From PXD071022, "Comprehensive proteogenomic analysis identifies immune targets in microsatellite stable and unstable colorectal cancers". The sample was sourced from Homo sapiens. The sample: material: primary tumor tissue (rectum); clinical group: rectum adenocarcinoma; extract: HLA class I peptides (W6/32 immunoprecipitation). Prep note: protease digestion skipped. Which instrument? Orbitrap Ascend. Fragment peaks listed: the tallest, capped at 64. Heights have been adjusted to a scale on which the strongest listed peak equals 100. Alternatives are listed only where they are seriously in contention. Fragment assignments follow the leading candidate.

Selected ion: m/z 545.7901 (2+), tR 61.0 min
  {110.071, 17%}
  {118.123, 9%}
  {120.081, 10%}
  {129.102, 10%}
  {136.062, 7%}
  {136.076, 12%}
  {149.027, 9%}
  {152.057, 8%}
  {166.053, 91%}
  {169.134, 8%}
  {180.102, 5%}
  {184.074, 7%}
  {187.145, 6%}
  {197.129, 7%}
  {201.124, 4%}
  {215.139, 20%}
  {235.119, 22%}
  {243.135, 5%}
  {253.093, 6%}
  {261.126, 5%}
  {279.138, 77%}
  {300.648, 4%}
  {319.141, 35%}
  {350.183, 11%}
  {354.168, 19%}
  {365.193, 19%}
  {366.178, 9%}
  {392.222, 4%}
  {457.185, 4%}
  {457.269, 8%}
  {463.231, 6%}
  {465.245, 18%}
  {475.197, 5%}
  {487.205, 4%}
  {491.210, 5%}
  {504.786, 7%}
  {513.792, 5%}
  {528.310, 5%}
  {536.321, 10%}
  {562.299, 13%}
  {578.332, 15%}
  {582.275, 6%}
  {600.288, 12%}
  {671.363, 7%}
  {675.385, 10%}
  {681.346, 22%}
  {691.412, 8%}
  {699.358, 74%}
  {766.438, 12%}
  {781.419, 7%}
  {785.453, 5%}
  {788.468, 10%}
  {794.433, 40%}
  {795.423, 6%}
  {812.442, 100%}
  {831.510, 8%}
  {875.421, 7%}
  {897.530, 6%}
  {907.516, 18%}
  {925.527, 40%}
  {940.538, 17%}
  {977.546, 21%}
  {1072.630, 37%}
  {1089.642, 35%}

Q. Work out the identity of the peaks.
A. y1 +M[Oxidation] 166.053; y2 +L 279.138; y3 +I 392.222; b2 +HP 235.119; b4 +HD 487.205; b5 +L 600.288; b5(2+) 300.648; b6 +V 699.358; b6(2+) 350.183; b7 +I 812.442; b8 +L 925.527; y2-64 215.139; y2-18 261.126; b3-18 354.168; b5-18 582.275; b6-18 681.346; b7-18 794.433; b8-18 907.516; a6 671.363; a8 897.530; precursor-64(2+) 513.792; internal HD 253.093; internal HDL 366.178; internal PHDL 463.231; internal HDLV 465.245; internal PHDLV 562.299; internal PHDLVI 675.385; imm(H) 110.071

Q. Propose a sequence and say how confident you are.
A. HPHDLVILM[Oxidation]
Match confidence: 0.99
Lower-ranked matches: nothing close